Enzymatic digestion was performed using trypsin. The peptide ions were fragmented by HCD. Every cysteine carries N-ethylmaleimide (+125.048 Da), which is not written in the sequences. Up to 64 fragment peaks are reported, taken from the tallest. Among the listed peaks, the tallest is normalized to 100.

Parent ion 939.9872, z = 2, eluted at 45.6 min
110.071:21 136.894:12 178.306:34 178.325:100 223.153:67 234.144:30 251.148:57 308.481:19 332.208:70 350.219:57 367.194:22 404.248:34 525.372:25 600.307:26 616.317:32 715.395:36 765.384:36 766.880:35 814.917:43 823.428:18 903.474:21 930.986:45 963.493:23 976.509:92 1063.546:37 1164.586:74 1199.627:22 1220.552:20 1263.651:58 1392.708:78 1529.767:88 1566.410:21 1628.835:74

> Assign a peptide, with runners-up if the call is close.
HIVHEVTSPQAFEGLSK, confident

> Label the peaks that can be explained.
mz,ion
234.144,y2 +SK
404.248,y4 +GL
976.509,y9
1063.546,y10 +S
1164.586,y11 +T
1263.651,y12 +V
1392.708,y13 +E
1529.767,y14 +H
765.384,y14++
1628.835,y15 +V
814.917,y15++
251.148,b2 +HI
350.219,b3 +V
616.317,b5 +HE
715.395,b6 +V
903.474,b8 +TS
1199.627,b11 +PQA
600.307,b11++
766.880,b14++ +FEG
823.428,b15++ +L
332.208,b3-H2O
223.153,a2
930.986,precursor-H2O++
110.071,immonium H

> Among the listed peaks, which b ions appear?
b2, b3, b5, b6, b8, b11, b14 and b15.

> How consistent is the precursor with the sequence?
The error is -2.0 ppm, given a calculated m/z of 939.9891.